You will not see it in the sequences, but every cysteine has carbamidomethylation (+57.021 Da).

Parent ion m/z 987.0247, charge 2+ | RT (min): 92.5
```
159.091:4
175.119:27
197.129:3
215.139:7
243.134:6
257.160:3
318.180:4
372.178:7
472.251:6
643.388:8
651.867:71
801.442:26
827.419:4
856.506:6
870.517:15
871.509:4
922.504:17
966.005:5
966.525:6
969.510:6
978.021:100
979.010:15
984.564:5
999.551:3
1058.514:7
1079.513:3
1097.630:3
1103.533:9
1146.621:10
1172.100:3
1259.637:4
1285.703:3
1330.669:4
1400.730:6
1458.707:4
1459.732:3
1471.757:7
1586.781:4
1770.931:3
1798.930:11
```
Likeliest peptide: none found
Measured neutral mass: 1972.035 Da

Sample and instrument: Taxon: Methylocystis hydrogenophila. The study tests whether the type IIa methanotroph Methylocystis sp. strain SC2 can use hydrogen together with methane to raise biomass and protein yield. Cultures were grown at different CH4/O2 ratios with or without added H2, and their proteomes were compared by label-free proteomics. Conditions of this sample: strain: SC2; material: cells. The protein sample was treated with trypsin for digestion. Instrument for these spectra: Q Exactive.